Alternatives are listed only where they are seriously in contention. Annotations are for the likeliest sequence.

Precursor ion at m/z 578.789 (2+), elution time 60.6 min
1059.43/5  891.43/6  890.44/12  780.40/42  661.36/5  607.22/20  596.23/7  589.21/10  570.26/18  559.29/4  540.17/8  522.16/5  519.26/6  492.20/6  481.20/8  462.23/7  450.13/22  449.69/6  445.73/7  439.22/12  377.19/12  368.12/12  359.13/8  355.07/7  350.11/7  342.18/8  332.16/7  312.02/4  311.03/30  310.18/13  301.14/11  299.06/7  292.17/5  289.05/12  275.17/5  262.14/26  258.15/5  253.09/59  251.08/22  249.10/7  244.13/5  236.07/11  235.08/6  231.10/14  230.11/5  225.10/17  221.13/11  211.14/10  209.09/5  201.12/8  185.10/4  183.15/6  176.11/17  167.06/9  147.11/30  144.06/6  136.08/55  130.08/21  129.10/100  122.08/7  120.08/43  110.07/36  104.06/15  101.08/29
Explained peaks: 147.11 (y1) | 439.22 (y3) | 570.26 (y4) | 780.40 (y6) | 377.19 (b3) | 129.10 (y1-18) | 130.08 (y1-17) | 258.15 (y2-18) | 890.44 (y7-18) | 891.43 (y7-17) | 445.73 (y7-18(2+)) | 221.13 (a2) | 342.18 (internal PIM) | 120.08 (imm(F)) | 136.08 (imm(Y))
Peptide: FTQPIMYEK, probability 0.98
PTMs: none
Molecular formula: C54H81N11O15S
Theoretical neutral mass: 1155.5634 Da
Share of listed intensity explained: 40%
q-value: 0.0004
Precursor neutral mass: 1155.563 Da
Stretches of unproven order: F1-Q3, P4-I5, Y7-E8

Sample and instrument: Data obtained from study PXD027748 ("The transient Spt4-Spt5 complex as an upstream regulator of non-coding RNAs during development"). Sampled organism(s): Paramecium tetraurelia. The study examines the role of the Spt4-Spt5 elongation complex in germline non-coding transcription during meiosis in Paramecium tetraurelia. Cells expressing 3xFLAG-tagged Spt4mB or Spt5m, and control cells, were harvested at the start of the sexual cycle, and anti-FLAG pull-downs were analysed by mass spectrometry to identify interacting proteins. The sample: material: whole-cell extract; time: beginning of sexual cycle (meiosis); medium: WGP medium, then starved; extract: anti-FLAG immunoprecipitate. Proteolytic enzyme: trypsin. Source instrument: Q Exactive.